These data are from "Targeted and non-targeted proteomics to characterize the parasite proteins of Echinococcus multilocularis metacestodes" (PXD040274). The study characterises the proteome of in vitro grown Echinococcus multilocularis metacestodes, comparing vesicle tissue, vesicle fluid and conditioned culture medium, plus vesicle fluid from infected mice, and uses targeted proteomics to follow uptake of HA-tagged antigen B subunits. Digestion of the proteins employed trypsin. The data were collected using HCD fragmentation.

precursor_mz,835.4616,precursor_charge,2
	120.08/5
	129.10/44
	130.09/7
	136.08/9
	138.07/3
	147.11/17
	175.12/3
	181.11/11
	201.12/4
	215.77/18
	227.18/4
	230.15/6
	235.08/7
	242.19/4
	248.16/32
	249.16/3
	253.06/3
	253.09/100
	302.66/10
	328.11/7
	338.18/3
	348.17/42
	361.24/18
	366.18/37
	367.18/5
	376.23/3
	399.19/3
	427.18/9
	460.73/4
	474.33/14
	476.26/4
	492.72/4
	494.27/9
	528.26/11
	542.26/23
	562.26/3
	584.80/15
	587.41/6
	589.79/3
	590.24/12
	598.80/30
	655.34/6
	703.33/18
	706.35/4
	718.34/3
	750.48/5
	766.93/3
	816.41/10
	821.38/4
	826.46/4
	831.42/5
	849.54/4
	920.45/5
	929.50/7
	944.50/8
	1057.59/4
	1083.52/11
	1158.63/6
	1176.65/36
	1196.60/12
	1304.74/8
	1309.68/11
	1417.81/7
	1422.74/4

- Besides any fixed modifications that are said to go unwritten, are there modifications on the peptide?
  No modifications to list.

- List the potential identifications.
    HDIKPDDVYIILTK 99%

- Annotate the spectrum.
  147.11 [y1]; 248.16 [y2]; 361.24 [y3]; 474.33 [y4]; 587.41 [y5]; 750.48 [y6]; 849.54 [y7]; 1176.65 [y10]; 1304.74 [y11]; 1417.81 [y12]; 766.93 [y13²⁺]; 253.09 [b2]; 366.18 [b3]; 494.27 [b4]; 706.35 [b6]; 821.38 [b7]; 920.45 [b8]; 460.73 [b8²⁺]; 1083.52 [b9]; 542.26 [b9²⁺]; 1196.60 [b10]; 598.80 [b10²⁺]; 1309.68 [b11]; 655.34 [b11²⁺]; 1422.74 [b12]; 129.10 [y1-H2O]; 130.09 [y1-NH3]; 230.15 [y2-H2O]; 1158.63 [y10-H2O]; 235.08 [b2-H2O]; 348.17 [b3-H2O]; 476.26 [b4-H2O]; 589.79 [b10-H2O²⁺]; 338.18 [a3]; 826.46 [p-H2O²⁺]; 227.18 [int II]; 242.19 [int IK]; 328.11 [int PDD]; 427.18 [int PDDV]; 590.24 [int PDDVY]; 703.33 [int PDDVYI]; 136.08 [imm. Y]

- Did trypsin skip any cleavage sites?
  Missed sites: 0.